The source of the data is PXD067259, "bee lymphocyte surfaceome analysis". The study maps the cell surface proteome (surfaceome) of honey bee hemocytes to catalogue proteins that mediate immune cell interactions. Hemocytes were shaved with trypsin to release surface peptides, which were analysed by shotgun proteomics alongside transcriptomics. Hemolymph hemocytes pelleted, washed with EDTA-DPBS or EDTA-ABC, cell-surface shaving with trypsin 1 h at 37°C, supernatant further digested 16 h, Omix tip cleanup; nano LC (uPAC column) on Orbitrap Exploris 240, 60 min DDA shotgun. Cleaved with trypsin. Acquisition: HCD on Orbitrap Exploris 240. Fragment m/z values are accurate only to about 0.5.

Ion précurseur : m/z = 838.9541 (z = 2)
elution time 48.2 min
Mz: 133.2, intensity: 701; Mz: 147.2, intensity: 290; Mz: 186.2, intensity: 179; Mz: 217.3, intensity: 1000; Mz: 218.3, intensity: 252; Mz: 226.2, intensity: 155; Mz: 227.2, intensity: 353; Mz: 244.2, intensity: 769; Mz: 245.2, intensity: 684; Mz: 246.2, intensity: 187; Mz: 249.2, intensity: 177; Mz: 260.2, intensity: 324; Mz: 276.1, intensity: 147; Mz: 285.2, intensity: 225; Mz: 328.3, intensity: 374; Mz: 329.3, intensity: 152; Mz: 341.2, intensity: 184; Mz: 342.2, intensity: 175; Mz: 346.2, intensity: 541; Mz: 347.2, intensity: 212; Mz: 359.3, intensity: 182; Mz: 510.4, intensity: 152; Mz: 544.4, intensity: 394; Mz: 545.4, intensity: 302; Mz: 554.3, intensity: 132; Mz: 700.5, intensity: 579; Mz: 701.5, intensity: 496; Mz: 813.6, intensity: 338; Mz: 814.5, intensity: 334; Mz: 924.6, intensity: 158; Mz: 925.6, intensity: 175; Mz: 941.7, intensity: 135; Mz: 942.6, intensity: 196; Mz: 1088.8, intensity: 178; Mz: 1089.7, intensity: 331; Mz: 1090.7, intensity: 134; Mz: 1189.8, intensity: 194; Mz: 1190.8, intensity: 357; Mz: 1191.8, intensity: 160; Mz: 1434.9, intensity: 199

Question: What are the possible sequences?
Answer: DQPFTFQLGVGQVIK
Probability: 99%

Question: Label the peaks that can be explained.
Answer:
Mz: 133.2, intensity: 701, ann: unassigned; Mz: 147.2, intensity: 290, ann: y1; Mz: 186.2, intensity: 179, ann: unassigned; Mz: 217.3, intensity: 1000, ann: unassigned; Mz: 218.3, intensity: 252, ann: unassigned; Mz: 226.2, intensity: 155, ann: b2-H2O; Mz: 227.2, intensity: 353, ann: b2-NH3; Mz: 244.2, intensity: 769, ann: b2; Mz: 245.2, intensity: 684, ann: unassigned; Mz: 246.2, intensity: 187, ann: unassigned; Mz: 249.2, intensity: 177, ann: unassigned; Mz: 260.2, intensity: 324, ann: y2; Mz: 276.1, intensity: 147, ann: unassigned; Mz: 285.2, intensity: 225, ann: unassigned; Mz: 328.3, intensity: 374, ann: unassigned; Mz: 329.3, intensity: 152, ann: unassigned; Mz: 341.2, intensity: 184, ann: b3; Mz: 342.2, intensity: 175, ann: unassigned; Mz: 346.2, intensity: 541, ann: unassigned; Mz: 347.2, intensity: 212, ann: unassigned; Mz: 359.3, intensity: 182, ann: y3; Mz: 510.4, intensity: 152, ann: unassigned; Mz: 544.4, intensity: 394, ann: y5; Mz: 545.4, intensity: 302, ann: unassigned; Mz: 554.3, intensity: 132, ann: unassigned; Mz: 700.5, intensity: 579, ann: y7; Mz: 701.5, intensity: 496, ann: unassigned; Mz: 813.6, intensity: 338, ann: y8; Mz: 814.5, intensity: 334, ann: unassigned; Mz: 924.6, intensity: 158, ann: y9-NH3; Mz: 925.6, intensity: 175, ann: unassigned; Mz: 941.7, intensity: 135, ann: y9; Mz: 942.6, intensity: 196, ann: unassigned; Mz: 1088.8, intensity: 178, ann: y10; Mz: 1089.7, intensity: 331, ann: unassigned; Mz: 1090.7, intensity: 134, ann: unassigned; Mz: 1189.8, intensity: 194, ann: y11; Mz: 1190.8, intensity: 357, ann: b11; Mz: 1191.8, intensity: 160, ann: b11 iso1; Mz: 1434.9, intensity: 199, ann: unassigned